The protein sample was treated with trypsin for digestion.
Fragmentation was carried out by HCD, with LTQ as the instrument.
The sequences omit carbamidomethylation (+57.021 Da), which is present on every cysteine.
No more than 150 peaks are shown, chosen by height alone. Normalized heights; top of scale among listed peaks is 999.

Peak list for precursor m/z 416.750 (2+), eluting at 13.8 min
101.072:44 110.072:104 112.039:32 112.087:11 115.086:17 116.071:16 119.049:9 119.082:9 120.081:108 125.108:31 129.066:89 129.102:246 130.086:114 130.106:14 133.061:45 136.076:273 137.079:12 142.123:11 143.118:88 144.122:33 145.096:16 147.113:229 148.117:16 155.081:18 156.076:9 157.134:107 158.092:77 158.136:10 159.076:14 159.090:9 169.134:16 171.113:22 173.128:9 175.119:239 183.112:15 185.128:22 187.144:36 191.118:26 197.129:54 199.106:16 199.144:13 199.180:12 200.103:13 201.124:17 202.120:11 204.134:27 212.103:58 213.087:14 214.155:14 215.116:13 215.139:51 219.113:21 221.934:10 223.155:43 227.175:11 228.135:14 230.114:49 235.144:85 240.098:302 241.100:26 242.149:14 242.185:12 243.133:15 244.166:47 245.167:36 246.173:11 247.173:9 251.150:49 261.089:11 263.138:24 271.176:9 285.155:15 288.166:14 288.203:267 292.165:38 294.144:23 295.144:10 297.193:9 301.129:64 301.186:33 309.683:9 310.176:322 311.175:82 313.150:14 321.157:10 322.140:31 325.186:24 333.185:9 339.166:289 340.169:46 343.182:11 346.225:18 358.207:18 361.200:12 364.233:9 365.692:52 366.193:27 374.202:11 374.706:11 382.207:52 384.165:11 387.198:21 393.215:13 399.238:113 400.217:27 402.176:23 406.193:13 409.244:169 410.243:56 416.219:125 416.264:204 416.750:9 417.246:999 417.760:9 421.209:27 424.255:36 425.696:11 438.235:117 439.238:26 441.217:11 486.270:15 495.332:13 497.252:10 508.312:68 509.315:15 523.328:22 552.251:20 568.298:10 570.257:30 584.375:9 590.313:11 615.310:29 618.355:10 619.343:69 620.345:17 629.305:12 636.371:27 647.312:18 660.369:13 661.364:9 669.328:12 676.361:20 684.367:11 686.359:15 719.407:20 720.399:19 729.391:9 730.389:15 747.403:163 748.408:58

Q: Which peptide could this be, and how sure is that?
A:
  VPNIVYK (95%)

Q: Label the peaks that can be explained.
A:
129.102  y1-H2O+
130.086  y1-NH3+
130.106  y1-H2O+ isotope
136.076  immonium Y
137.079  immonium Y isotope
147.113  y1+
148.117  y1+ isotope
169.134  a2+
197.129  b2+
292.165  y2-H2O+
294.144  b3-NH3+
295.144  b3-NH3+ isotope
310.176  y2+
311.175  b3+
325.186  int PNI
409.244  y3+
416.750  p++
424.255  b4+
495.332  a5+
523.328  b5+
619.343  y5-NH3+
620.345  y5-NH3+ isotope
636.371  y5+

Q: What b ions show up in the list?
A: b2, b3, b4 and b5.

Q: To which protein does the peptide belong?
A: Serine/threonine-protein kinase BSK (AXX17_At5g00080, A0A178UJT1), residues 73 to 79; number of other genes with the same peptide: 7.